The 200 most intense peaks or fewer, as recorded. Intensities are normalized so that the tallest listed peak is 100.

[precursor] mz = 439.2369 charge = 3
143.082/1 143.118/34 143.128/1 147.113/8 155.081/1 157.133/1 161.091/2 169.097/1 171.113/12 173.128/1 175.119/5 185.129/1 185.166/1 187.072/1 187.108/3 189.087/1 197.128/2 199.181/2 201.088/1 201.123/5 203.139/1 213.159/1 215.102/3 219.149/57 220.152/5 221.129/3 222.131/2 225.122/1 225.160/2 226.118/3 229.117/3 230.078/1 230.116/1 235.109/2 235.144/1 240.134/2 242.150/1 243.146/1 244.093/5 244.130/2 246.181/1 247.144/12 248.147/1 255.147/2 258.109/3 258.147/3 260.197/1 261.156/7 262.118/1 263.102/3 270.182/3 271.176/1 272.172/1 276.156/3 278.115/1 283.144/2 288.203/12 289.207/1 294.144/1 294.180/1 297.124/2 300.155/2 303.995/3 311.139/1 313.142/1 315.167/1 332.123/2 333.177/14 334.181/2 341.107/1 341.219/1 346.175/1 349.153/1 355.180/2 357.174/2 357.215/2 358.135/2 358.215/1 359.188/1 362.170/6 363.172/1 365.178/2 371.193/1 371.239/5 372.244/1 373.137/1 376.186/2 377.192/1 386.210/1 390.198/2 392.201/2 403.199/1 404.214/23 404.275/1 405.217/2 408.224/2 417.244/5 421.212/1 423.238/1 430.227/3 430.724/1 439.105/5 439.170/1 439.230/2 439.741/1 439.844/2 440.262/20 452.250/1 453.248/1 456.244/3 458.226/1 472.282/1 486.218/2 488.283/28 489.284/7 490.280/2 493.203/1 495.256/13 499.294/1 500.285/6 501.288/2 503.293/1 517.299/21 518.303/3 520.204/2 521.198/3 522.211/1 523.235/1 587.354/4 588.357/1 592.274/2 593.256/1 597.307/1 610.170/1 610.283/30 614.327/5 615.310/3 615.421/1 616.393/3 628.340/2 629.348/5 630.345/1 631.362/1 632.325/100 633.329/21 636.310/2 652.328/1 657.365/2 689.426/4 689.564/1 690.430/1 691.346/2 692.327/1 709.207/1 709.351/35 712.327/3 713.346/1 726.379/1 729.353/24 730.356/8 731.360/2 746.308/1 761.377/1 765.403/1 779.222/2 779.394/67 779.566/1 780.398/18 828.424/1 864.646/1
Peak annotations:
- y1, 175.119
- y2-NH3, 271.176
- y2, 288.203
- y2+i, 289.207
- y5²⁺, 294.180
- b6²⁺, 365.178
- b3, 371.239
- b3+i, 372.244
- y3, 417.244
- y4, 488.283
- y4+i, 489.284
- b4, 500.285
- b4+i, 501.288
- y5, 587.354
- y5+i, 588.357
- b5-NH3, 597.307
- b5, 614.327
- b6-NH3, 712.327
- b6, 729.353
- b6+i, 730.356
- b6+2i, 731.360
- b7, 828.424
Candidate peptides:
1. RTLENDVAELR [fairly confident, 90%]
Formula: C54H94N18O20
Monoisotopic mass: 1314.6892 Da
Error: -0.2 ppm
Bonds covered: 8 of 10
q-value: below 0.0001
Protein match: Lamin-B2 (LMNB2, F1MJI7)
Probably mixed in: VFDIAGEK, charge 2, m/z 439.73; its peaks: y1 147.113, b2 247.144, y2 276.156, y3 333.177, b3 362.170, y4 404.214, y5 517.299, y6 632.325, y7 779.394

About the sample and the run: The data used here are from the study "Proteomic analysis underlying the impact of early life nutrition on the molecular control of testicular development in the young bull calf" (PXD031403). Species: Bos taurus. Sample conditions: material: testes parenchyma. The proteins were cleaved with trypsin. Setup: Q Exactive, HCD.